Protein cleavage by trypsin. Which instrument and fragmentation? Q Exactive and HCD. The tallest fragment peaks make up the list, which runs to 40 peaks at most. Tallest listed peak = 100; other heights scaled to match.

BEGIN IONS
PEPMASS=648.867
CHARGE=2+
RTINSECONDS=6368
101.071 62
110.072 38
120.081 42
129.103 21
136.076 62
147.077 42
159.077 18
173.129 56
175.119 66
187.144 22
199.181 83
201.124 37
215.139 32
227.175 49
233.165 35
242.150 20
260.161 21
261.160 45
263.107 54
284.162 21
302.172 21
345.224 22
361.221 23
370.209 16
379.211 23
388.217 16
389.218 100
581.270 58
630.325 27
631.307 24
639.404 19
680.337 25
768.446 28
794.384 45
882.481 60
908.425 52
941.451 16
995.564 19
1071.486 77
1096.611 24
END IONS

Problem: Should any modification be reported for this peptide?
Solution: No modifications to list.

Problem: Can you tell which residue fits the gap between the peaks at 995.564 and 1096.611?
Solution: For a gap of 101.047, the match is threonine (T), with residue mass 101.048.

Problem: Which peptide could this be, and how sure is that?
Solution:
1) SLTLNETILHR - 99%

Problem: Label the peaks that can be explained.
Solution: y1 175.119 | y7 882.481 | y8 995.564 | y9 1096.611 | b2 201.124 | b3 302.172 | b3-H2O 284.162 | a2 173.129 | imm(H) 110.072

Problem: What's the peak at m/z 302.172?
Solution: The peak at m/z 302.172 is b3: the first 3 residues (SLT), charge 1+.

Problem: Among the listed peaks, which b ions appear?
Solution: b2 and b3.